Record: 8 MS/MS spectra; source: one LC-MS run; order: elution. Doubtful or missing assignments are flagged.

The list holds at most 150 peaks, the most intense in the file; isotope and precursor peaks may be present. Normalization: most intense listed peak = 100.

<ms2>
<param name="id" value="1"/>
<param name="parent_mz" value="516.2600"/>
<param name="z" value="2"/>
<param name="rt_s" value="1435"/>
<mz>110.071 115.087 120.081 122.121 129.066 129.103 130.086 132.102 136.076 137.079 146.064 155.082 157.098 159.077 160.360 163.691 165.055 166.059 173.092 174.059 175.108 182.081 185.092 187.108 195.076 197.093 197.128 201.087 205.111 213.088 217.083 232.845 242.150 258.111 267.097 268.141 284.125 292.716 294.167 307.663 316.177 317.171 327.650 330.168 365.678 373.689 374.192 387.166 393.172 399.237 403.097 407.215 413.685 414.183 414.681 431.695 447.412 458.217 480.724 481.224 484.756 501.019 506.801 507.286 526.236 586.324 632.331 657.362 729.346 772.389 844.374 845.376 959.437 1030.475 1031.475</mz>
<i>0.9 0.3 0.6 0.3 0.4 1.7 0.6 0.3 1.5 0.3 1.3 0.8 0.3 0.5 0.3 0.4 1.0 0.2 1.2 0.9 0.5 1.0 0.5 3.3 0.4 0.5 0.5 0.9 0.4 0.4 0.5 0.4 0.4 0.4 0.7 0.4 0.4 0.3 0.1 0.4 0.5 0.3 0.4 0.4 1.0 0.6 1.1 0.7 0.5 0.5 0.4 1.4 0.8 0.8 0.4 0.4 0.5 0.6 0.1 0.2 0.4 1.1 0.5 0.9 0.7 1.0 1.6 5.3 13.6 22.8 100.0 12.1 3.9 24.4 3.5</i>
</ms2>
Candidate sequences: unknown

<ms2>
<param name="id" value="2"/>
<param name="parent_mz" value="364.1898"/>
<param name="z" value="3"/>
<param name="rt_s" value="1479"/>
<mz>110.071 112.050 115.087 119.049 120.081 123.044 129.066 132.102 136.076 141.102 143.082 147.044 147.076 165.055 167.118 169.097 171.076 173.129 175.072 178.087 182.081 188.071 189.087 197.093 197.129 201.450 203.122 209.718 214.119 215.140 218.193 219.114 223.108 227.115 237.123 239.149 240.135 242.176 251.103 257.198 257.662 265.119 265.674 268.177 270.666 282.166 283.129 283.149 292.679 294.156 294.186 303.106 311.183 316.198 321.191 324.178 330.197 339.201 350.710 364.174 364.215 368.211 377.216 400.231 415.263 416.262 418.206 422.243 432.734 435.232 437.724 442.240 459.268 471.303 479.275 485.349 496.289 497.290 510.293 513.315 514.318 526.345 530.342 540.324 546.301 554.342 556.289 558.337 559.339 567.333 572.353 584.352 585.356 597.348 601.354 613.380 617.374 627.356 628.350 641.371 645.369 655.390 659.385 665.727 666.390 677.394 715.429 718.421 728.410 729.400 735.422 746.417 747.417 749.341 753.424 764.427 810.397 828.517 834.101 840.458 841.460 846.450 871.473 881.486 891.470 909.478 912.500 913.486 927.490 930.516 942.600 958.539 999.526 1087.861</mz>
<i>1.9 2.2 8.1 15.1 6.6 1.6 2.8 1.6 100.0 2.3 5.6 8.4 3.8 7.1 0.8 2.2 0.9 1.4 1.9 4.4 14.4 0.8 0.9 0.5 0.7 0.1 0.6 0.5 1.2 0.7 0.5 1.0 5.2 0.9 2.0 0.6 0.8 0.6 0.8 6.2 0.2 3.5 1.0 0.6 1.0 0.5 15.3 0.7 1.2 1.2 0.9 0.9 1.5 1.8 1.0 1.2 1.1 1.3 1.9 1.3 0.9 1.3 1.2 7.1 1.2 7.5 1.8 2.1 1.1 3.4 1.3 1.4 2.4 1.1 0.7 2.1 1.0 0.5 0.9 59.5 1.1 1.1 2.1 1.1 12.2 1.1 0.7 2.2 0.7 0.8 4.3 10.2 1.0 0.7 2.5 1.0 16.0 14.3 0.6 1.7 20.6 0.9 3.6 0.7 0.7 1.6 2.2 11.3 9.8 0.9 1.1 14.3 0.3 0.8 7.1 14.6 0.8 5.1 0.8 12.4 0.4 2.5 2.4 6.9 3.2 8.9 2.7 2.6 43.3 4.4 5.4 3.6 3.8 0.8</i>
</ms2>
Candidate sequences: unknown

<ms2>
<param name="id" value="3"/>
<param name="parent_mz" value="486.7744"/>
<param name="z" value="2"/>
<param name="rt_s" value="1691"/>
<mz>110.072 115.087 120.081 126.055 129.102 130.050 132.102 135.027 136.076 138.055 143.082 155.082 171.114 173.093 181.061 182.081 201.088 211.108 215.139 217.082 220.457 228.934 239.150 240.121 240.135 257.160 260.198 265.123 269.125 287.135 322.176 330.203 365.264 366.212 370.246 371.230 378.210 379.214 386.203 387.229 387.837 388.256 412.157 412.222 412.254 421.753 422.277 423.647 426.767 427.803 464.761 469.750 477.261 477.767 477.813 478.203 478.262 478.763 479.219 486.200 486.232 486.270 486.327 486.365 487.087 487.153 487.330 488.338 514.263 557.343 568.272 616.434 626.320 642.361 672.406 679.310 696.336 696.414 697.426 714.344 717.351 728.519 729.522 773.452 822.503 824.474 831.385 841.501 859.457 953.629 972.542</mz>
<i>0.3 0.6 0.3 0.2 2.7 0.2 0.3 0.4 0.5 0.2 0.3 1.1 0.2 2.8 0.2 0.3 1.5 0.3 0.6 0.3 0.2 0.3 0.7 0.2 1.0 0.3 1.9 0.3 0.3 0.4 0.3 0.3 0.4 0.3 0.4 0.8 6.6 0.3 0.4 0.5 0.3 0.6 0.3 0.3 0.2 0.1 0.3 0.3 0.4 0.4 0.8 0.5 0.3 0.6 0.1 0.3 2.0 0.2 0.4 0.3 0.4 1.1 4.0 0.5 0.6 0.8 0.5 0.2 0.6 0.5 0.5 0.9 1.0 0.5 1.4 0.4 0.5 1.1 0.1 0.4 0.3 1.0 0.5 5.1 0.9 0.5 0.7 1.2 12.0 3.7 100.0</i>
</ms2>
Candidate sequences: not identified

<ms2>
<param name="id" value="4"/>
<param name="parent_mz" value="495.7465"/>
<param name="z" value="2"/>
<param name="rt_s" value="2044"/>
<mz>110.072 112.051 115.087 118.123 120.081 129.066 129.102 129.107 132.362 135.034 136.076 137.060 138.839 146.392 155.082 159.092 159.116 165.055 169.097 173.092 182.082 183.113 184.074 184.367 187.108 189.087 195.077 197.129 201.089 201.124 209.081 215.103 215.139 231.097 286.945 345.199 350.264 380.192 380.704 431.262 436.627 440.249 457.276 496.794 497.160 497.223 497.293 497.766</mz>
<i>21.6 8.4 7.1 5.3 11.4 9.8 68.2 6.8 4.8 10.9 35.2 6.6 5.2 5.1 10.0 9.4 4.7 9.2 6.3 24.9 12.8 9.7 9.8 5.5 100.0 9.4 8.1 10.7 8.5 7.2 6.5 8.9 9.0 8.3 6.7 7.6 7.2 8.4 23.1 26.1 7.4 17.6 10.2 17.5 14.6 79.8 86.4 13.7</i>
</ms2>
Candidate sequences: none found

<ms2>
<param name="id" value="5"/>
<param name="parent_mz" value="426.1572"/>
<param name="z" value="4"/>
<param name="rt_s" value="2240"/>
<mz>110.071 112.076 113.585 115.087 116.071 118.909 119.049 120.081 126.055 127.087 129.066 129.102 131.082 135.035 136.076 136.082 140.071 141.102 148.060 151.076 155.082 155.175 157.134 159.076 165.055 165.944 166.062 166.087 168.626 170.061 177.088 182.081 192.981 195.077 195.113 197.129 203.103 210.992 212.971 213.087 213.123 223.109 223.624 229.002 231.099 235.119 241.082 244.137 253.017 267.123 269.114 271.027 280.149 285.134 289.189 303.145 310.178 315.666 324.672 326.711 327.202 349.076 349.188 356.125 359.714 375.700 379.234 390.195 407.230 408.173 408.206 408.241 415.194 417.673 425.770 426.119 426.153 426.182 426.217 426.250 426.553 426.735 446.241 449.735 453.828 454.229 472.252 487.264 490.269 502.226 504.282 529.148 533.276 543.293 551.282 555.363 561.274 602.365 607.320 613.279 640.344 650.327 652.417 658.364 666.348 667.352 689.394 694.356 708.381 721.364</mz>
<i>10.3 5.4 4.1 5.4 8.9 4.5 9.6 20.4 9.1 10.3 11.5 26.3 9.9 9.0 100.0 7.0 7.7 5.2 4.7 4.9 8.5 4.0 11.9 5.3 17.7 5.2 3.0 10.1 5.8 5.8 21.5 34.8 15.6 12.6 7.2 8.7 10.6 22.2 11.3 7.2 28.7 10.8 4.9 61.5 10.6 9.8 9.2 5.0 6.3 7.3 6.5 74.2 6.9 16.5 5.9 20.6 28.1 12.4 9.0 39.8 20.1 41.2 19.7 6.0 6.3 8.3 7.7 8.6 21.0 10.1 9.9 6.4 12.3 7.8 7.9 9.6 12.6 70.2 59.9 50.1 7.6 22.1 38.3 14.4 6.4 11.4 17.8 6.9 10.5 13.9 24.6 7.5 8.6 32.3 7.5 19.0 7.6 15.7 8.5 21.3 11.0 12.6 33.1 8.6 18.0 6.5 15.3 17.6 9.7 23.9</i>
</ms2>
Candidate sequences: no confident match

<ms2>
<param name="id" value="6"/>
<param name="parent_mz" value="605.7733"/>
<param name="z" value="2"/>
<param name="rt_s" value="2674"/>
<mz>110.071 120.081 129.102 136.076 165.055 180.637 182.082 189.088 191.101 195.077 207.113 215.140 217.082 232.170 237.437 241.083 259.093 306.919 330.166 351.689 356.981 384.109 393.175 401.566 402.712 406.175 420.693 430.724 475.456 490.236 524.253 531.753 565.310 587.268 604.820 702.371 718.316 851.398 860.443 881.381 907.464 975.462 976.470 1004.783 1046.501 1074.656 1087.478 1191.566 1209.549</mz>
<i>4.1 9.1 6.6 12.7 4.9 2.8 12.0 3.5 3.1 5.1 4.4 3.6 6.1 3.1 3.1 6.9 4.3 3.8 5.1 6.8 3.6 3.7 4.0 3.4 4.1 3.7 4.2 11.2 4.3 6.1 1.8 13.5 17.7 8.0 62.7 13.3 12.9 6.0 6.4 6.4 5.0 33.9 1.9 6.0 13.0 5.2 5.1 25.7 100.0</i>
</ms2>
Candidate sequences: {"SEIYPQSHSY": 0.90}
Bond coverage: 5 of 9; Species: Homo sapiens
Peak annotations:
m/z 110.07: immonium H
m/z 136.08: immonium Y
m/z 182.08: y1
m/z 189.09: a2
m/z 217.08: b2
m/z 330.17: b3
m/z 406.18: y3
m/z 718.32: y6
m/z 881.38: y7
Apparently also in the isolation window: FSDGTHGGLRY (2+), giving y5 565.31, y6 702.37, y8 860.44, y9 975.46

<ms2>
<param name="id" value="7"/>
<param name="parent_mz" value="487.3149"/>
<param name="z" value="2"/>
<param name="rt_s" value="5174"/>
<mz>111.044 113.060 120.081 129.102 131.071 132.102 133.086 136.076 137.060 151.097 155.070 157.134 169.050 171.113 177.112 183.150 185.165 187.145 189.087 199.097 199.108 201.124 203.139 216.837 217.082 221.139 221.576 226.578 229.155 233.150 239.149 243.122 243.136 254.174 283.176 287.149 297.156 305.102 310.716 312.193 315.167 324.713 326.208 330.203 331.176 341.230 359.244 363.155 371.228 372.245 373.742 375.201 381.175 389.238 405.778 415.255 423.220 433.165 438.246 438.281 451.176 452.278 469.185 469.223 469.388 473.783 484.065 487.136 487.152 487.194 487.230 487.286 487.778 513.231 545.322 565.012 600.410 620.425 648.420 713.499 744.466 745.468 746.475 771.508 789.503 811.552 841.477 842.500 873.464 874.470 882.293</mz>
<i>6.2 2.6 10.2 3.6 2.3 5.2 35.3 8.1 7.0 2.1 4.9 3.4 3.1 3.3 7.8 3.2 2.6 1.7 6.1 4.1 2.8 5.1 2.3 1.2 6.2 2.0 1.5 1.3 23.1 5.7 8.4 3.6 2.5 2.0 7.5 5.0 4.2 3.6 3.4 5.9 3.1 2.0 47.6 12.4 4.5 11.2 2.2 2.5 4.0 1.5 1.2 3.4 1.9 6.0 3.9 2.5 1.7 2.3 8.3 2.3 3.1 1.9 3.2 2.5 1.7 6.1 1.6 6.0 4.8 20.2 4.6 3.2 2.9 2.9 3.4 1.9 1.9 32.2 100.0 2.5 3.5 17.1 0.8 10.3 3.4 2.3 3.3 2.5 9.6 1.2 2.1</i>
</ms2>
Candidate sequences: {"ALRPPLPPL": 0.95}
Bond coverage: 6 of 8; Species: Homo sapiens
Peak annotations:
m/z 132.10: y1
m/z 157.13: a2
m/z 229.16: y2
m/z 324.71: b6^2+
m/z 326.21: y3
m/z 341.23: b3
m/z 438.28: b4
m/z 620.43: a6
m/z 648.42: b6
m/z 745.47: b7
m/z 746.48: b7 M+1
m/z 789.50: y7

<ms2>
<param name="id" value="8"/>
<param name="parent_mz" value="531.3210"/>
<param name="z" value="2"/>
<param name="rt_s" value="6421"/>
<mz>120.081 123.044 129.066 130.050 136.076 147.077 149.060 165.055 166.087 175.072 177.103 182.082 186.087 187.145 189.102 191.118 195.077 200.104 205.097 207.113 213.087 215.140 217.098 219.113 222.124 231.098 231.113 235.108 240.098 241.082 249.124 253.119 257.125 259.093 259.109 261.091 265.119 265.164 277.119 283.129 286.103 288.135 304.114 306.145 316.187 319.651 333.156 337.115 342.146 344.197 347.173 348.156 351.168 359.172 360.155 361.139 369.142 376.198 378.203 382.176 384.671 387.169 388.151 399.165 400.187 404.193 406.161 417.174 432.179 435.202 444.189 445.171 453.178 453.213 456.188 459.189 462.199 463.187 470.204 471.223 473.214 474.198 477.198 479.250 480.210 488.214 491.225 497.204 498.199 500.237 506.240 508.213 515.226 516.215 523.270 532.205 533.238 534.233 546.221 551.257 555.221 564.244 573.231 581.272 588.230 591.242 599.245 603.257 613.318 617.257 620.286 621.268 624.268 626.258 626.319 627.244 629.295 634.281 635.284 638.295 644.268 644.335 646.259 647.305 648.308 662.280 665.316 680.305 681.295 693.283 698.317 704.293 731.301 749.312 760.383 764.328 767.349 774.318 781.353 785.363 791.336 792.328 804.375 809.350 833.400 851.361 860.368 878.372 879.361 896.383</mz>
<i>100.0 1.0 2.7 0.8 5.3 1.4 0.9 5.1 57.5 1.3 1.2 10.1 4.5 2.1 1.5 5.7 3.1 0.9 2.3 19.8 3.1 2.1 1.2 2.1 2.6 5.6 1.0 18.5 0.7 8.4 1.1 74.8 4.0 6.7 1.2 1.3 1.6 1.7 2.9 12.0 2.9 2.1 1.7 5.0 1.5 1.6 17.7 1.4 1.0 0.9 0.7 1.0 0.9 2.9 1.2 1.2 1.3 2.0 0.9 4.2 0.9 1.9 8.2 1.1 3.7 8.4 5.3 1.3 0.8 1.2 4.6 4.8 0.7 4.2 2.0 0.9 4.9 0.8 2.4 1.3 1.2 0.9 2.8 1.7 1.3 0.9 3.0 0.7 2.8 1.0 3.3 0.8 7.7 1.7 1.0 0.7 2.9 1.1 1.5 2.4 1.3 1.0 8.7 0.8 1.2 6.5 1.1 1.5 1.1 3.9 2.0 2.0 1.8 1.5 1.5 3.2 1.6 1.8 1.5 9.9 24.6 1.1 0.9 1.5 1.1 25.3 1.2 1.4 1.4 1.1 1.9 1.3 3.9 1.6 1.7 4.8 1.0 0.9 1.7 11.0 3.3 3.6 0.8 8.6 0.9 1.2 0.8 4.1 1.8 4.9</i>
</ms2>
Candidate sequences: not identified
Several fragments fit a peptide of similar m/z: EEFGQAFSF (2+), giving y1 166.09, y2 253.12, b2 259.09, y3 400.19, b3 406.16, y4 471.22, b5 591.24, b6 662.28, b7 809.35, b8 896.38

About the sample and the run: The specimen is from Homo sapiens. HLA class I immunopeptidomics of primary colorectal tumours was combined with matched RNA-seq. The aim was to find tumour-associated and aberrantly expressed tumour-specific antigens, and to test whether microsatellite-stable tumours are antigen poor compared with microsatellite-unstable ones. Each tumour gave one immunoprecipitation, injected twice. Frozen tumour tissue was homogenised and lysed in CHAPS. MHC I complexes were immunoprecipitated with W6/32, eluted with acid and peptides desalted on C18 stage tips. Runs used a nanoLC Aurora 25 cm C18 column with a 106 min gradient on an Orbitrap Ascend in DDA mode. Digestion enzyme: none used. Measurements were performed with Orbitrap Ascend as the instrument.